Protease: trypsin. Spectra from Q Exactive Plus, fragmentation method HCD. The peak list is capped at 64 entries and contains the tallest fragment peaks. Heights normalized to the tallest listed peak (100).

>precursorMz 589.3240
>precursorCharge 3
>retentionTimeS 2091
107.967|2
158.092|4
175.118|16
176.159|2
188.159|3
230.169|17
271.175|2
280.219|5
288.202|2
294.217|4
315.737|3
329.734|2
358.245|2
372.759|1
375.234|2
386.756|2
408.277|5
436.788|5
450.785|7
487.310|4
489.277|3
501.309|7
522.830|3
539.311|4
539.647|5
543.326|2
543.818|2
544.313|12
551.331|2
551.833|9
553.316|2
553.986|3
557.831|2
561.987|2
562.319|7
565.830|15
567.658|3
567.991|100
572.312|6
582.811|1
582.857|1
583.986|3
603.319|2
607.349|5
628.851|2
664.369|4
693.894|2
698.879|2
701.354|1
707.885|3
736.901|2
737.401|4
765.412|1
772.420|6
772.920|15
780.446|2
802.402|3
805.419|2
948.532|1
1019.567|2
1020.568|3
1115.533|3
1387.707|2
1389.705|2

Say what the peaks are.
ion	m/z
prec-CH4SO+++	567.991
intact tag	230.169
y1+	175.118
b7++	565.830
b6++	501.309
b5++	450.785
y5-CH4SO+	572.312
b1++	294.217
y1-NH3+	158.092
y7-CH4SO+	802.402
y11-CH4SO+	1115.533
y4+	489.277
b4++	386.756
y2+	288.202
b2++	329.734
b3++	358.245
y2-NH3+	271.175
y3+	375.234
y6-CH4SO+	701.354

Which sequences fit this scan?
(+229.16)-K(+229.16)AGGQTEM(+15.99)NSLR (confident, 99%)

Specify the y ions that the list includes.
y1, y2, y3 and y4.

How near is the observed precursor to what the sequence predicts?
theoretical_mz=589.3259; error=-3.2 ppm.

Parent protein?
Proline-serine-threonine phosphatase-interacting protein 1 (Pstpip1, P97814), residues 63 to 74.